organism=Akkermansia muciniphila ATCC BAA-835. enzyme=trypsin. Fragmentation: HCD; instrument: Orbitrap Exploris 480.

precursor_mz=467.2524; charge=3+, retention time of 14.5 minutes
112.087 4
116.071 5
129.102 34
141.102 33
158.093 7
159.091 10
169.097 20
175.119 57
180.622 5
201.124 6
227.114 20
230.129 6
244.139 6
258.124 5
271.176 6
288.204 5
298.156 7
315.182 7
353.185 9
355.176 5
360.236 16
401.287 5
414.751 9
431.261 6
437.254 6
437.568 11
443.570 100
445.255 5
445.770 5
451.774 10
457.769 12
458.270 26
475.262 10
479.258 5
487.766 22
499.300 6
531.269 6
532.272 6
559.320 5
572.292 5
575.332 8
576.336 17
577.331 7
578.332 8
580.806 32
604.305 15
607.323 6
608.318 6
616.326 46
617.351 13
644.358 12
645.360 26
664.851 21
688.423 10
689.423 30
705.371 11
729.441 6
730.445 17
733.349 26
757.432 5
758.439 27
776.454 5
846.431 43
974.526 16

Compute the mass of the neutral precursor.
1398.735 Da; that is (m/z − 1.00728) times 3.

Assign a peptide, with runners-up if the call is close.
APAWKLEEDGKR (prob. 0.90)

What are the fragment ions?
112.087 = imm R-NH3, 141.102 = a2+, 158.093 = y1-NH3+, 159.091 = imm W, 169.097 = b2+, 175.119 = y1+, 180.622 = y3++, 230.129 = internal AW-CO, 258.124 = internal AW, 315.182 = internal WK, 355.176 = internal PAW, 360.236 = y3+, 443.570 = y11+++, 475.262 = y4+, 479.258 = y8-NH3++, 487.766 = y8++, 499.300 = internal AWKL, 572.292 = y9-NH3++, 580.806 = y9++, 604.305 = y5+, 607.323 = y10-H2O++, 616.326 = y10++, 664.851 = y11++, 733.349 = y6+, 846.431 = y7+, 974.526 = y8+